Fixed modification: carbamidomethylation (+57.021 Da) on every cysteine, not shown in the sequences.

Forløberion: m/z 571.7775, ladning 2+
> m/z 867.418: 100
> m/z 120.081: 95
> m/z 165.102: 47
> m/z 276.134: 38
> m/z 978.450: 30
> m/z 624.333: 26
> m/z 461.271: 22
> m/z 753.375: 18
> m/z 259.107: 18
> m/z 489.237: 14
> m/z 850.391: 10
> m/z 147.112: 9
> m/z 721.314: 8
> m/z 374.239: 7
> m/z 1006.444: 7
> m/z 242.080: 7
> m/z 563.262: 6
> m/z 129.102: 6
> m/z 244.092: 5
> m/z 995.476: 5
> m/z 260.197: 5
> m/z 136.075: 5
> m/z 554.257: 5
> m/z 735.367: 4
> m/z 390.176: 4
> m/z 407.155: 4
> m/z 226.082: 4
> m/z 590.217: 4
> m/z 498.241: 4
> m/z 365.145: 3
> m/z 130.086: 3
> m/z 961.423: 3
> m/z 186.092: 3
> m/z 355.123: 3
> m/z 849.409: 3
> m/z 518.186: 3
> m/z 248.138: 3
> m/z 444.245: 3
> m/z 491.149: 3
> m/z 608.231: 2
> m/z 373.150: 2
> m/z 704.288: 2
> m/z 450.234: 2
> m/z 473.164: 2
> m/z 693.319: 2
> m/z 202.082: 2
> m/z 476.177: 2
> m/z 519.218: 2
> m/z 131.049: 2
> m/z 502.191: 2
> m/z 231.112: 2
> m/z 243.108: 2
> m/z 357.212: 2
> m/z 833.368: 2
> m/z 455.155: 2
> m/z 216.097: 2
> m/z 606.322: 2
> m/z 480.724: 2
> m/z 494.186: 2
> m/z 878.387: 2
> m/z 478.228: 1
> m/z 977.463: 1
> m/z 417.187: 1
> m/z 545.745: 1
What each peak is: imm(F) at 120.081, y_1-H2O at 129.102, y_1-NH3 at 130.086, imm(Y) at 136.075, y_1 at 147.112, int. SN at 202.082, int. NE-CO at 216.097, int. NE-H2O at 226.082, int. QN at 243.108, int. NE at 244.092, a_2 at 248.138, b_2-NH3 at 259.107, y_2 at 260.197, b_2 at 276.134, y_3-NH3 at 357.212, int. YSN at 365.145, b_3-NH3 at 373.150, y_3 at 374.239, b_3 at 390.176, int. NEY at 407.155, y_4-NH3 at 444.245, y_4 at 461.271, int. YSNI at 478.228, y_8-H2O++ at 489.237, int. NEYS at 494.186, y_8++ at 498.241, b_4-NH3 at 502.191, b_4 at 519.218, prec-NH3++ at 563.262, y_5-H2O at 606.322, y_5 at 624.333, y_6-H2O at 735.367, y_6 at 753.375, y_7-H2O at 849.409, y_7-NH3 at 850.391, y_7 at 867.418, y_8-H2O at 977.463, y_8 at 995.476
Interpretation: FQNEYSNIK (confident, 99%)
Mods: none; Elemental formula: C51H75N13O17; Theoretical neutral mass: 1141.5404 Da; Share of listed intensity explained: 75%; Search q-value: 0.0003; Taxon: Candida albicans; Neutral mass: 1141.540 Da

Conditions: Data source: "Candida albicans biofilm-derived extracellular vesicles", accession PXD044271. Origin (species): Candida albicans. Cleaved with trypsin. MS used: Q Exactive HF.